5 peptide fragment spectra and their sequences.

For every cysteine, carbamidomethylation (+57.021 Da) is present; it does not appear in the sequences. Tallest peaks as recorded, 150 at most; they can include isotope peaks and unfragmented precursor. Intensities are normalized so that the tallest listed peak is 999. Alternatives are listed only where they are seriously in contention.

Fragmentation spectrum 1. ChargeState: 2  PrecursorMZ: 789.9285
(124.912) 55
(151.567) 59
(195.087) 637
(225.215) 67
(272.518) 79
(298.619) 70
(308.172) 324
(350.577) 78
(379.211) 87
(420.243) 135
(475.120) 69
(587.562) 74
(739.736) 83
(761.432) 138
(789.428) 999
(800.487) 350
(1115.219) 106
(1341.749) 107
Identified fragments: {"420.24": "y4", "800.49": "y8", "761.43": "y15++", "195.09": "b2 +GH", "308.17": "b3 +L", "379.21": "b4 +A"}
Best match: GHLAADVDPLGITTAK [strong]
Formula: C69H115N19O23
Calculated mass: 1577.8413 Da
Protein match: 2-oxoglutarate dehydrogenase complex component E1 (LOC113495459, A0A7E5VNT6)
Residues the ladder does not order: A5-D8, P9-I12, T13-K16

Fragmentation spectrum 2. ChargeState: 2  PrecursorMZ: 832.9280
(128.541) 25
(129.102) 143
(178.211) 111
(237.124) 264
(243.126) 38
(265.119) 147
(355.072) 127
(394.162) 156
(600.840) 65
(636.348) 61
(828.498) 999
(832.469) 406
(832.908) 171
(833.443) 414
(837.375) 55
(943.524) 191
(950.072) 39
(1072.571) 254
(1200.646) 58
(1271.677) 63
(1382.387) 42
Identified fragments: {"828.50": "y8", "943.52": "y9 +D", "1072.57": "y10 +E", "1200.65": "y11 +K", "600.84": "y11++", "1271.68": "y12 +A", "636.35": "y12++", "265.12": "b2 +TY", "394.16": "b3 +E", "837.38": "b7", "237.12": "a2"}
Best match: TYEAKEDPGVLSVTR [strong]
Formula: C72H117N19O26
Calculated mass: 1663.8417 Da
Protein match: Transaldolase (LOC113508324, A0A7E5X3X2)
Residues the ladder does not order: T1-Y2, P8-R15

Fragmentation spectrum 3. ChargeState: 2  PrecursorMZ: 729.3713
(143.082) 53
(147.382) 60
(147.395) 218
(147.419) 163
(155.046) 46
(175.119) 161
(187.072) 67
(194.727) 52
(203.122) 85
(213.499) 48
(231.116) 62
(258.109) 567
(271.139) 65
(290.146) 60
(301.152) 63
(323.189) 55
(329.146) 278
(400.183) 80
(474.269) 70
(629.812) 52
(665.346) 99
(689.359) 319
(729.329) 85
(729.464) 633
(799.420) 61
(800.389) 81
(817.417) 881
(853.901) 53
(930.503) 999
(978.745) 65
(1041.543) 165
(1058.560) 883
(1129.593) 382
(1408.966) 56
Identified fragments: {"175.12": "y1 +R", "290.15": "y2 +D", "474.27": "y4 +AI", "689.36": "y6 +SQ", "817.42": "y7 +Q", "930.50": "y8 +I", "1058.56": "y9 +Q", "1129.59": "y10 +A", "143.08": "b2 +AA", "258.11": "b3 +D", "329.15": "b4 +A", "400.18": "b5 +A", "800.39": "y7-NH3", "1041.54": "y9-NH3", "301.15": "a4", "187.07": "internal-AD", "271.14": "internal-AAQ"}
Best match: AADAAQIQSQAIDR [very strong]
Formula: C59H100N20O23
Calculated mass: 1456.7270 Da
Protein match: Regulatory protein zeste (LOC113497467, A0A7E5VWW2)
Residues the ladder does not order: S9-Q10, A11-I12

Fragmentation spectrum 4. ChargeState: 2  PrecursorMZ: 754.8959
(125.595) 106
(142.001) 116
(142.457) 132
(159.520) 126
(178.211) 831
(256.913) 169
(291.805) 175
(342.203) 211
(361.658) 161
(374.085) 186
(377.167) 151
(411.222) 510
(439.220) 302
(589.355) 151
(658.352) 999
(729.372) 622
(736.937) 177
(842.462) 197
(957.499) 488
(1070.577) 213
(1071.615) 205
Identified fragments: {"377.17": "y3 +DDK", "658.35": "y6 +PAL", "729.37": "y7 +A", "842.46": "y8 +L", "957.50": "y9 +D", "1070.58": "y10 +L", "439.22": "b4", "411.22": "a4", "342.20": "internal-LLD"}
Best match: [Gln->pyro-Glu]-QDVLLDLAPALDDK [strong]
Formula: C67H109N15O24
Calculated mass: 1507.7770 Da
Protein match: MMS19 nucleotide excision repair protein (LOC113505769, A0A7E5WW46)
Residues the ladder does not order: Q1-L4, P9-L11, D12-K14

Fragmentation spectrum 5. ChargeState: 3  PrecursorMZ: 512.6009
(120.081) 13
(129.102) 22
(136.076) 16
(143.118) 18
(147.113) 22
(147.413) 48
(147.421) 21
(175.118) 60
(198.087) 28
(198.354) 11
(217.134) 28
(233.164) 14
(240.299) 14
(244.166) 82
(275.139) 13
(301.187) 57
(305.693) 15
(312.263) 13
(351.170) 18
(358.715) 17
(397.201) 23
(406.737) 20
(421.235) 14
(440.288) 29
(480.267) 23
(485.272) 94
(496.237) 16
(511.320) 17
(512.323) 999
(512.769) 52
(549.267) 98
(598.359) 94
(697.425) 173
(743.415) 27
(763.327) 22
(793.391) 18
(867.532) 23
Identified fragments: {"147.11": "y1 +K", "351.17": "y3 +GM[Oxidation]", "549.27": "y5 +PT", "275.14": "y5++", "793.39": "y7 +PF", "397.20": "y7++", "129.10": "y1-H2O", "485.27": "y5-CH4SO", "120.08": "immonium F"}
Best match: KDRETLPFPTGM[Oxidation]K [strong]
Formula: C67H110N18O21S
Calculated mass: 1534.7814 Da
Protein match: Uncharacterized protein LOC113494674 (LOC113494674, A0A7E5VKN5)
Residues the ladder does not order: K1-L6, P7-F8, P9-T10, G11-M12

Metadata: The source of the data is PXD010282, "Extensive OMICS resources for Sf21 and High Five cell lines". The study's record names Spodoptera frugiperda and Trichoplusia ni. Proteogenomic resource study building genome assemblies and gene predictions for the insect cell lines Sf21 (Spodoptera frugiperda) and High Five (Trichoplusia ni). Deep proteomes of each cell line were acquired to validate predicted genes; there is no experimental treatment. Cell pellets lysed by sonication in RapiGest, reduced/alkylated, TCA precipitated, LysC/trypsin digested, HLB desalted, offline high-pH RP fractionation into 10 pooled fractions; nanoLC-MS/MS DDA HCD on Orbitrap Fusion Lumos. Proteolytic enzyme: trypsin. Processing: isotope clusters collapsed and converted to charge 1; other peaks left as measured.